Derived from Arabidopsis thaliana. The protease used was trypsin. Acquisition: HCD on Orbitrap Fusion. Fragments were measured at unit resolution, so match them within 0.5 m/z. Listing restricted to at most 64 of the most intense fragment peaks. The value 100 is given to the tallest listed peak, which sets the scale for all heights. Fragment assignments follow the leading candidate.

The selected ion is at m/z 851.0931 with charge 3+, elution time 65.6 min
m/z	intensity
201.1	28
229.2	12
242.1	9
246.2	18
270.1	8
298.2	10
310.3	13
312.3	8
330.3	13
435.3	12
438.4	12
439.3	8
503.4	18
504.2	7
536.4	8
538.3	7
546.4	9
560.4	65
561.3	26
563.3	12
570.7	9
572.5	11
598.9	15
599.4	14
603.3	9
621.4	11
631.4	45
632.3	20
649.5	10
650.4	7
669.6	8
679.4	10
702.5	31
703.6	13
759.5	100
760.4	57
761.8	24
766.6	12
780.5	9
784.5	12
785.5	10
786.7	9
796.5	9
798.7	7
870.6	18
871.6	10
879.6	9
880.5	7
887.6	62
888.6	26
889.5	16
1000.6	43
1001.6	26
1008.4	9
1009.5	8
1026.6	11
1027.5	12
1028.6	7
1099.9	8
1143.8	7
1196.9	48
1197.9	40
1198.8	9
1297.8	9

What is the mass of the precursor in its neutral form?
Result 2550.257 Da; calc: (m/z − 1.00728) × 3.

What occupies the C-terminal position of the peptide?
R, arginine.

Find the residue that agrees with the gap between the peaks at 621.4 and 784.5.
Delta = 163.1; match: tyrosine (Y) (residue mass 163.1).

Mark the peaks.
246.2 → y2
503.4 → y5
560.4 → y6
631.4 → y7
702.5 → y8
759.5 → y9
887.6 → y10
1000.6 → y11
1099.9 → y12
1196.9 → y13
598.9 → y13^2+
1297.8 → y14
649.5 → y14^2+
201.1 → b2
330.3 → b3
621.4 → b6
784.5 → b7
1026.6 → b9
870.6 → y10-17
312.3 → b3-18
546.4 → b5-18
603.3 → b6-18
879.6 → b8-18
669.6 → b12-18^2+
536.4 → a5
504.2 → y5 13C
561.3 → y6 13C
632.3 → y7 13C
703.6 → y8 13C
760.4 → y9 13C
871.6 → y10-17 13C
888.6 → y10 13C
1001.6 → y11 13C
1197.9 → y13 13C

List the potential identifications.
  TVESFGYLEVETPVLQGAAGGAEAR: confident